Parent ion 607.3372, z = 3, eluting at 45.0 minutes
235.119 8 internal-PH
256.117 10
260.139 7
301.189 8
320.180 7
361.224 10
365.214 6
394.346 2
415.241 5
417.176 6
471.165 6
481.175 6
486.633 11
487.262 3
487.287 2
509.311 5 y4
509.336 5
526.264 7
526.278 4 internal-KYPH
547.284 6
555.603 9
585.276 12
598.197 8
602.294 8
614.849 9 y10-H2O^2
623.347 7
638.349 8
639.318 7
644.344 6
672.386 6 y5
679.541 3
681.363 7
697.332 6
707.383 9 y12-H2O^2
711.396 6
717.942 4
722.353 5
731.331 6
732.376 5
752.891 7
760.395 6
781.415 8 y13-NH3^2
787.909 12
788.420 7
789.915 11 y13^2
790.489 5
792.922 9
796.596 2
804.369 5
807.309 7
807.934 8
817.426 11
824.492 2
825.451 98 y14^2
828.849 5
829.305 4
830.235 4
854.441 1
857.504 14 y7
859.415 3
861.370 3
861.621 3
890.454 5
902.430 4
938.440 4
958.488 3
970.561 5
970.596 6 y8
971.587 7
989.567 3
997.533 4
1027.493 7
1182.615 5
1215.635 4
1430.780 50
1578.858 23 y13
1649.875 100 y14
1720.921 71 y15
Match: VAAFANEFIGKYPHKK - 90%
PTMs: none; Molecular formula: C87H130N22O21; Theoretical neutral mass: 1818.9781 Da; Precursor mass error: +6.4 ppm; Explained intensity: 47%; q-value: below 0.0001; Protein's organism: Flavobacterium johnsoniae; Measured neutral mass: 1818.990 Da; Residues whose order the peaks leave open: F4-F8, G10-K11, P13-K16

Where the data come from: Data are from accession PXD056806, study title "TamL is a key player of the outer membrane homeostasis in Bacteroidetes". Species of origin: Flavobacterium johnsoniae. Recorded for this sample: medium: CYE medium. The protease used was trypsin. Mass spectrometer: timsTOF Pro.